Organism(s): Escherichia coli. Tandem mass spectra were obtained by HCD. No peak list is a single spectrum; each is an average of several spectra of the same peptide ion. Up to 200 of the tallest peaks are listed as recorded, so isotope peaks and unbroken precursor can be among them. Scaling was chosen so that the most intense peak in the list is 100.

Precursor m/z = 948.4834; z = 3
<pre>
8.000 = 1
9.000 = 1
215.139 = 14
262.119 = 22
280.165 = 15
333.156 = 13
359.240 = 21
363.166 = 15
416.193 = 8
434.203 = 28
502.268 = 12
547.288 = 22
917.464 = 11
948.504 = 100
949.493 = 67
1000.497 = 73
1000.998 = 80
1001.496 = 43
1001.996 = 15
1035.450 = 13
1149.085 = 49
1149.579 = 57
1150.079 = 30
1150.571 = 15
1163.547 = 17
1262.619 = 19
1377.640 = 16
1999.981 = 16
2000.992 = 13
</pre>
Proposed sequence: ITFNAPTVPVVNNVDVKC(+57.02)ETNGDAIR, probability 0.90
Chemical formula: C122H199N35O41S
Explained intensity: 74%
Bonds covered: 8 of 25
Source protein: Malonyl CoA-acyl carrier protein transacylase (fabD, P0AAI9)
Residues: 219-244
Residues the ladder does not order: I1-T2, F3-A5, P6-V8, P9-V14, C18-D23, A24-R26
Ions assigned:
b2	215.139
int FN	262.119
int FNA	333.156
y3	359.240
int TFN	363.166
int TFNA	434.203
b5	547.288
y18²⁺	1000.497
y18²⁺ isotope	1000.998
y18²⁺ 2nd isotope	1001.496
y18²⁺ 3rd isotope	1001.996
y9	1035.450
y21²⁺	1149.085
y21²⁺ isotope	1149.579
y21²⁺ 2nd isotope	1150.079
y21²⁺ 3rd isotope	1150.571
y10	1163.547
y11	1262.619
y12	1377.640
y18	1999.981
y18 isotope	2000.992